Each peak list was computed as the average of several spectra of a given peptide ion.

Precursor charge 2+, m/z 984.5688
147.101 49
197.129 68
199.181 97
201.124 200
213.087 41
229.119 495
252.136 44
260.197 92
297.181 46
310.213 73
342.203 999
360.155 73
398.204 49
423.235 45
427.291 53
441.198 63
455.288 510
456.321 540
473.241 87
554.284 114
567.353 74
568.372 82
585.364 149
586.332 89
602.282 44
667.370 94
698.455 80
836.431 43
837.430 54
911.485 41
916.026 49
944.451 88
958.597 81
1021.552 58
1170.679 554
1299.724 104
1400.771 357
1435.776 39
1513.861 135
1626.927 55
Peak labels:
y2 +IK	260.197
y4 +PV	456.321
y5 +E	585.364
y6 +I	698.455
y8 +FL	958.597
y10 +PD	1170.679
y11 +E	1299.724
y12 +T	1400.771
y13 +I	1513.861
y14 +L	1626.927
b2 +DI	229.119
b3 +I	342.203
b4 +L	455.288
b5 +I	568.372
y5-H2O	567.353
a2	201.124
a4	427.291
internal PV	197.129
internal PD	213.087
internal PVI	310.213
internal PDF	360.155
internal PDFL	473.241
internal PDFLI	586.332
Ranking:
  DIILITEPDFLIEPVIK (almost certain)
Calculated mass: 1967.1231 Da | Stretches of unproven order: D1-I2, P8-D9, F10-L11, P14-V15, I16-K17

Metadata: Taxonomy: Escherichia coli. Fragmentation used: HCD.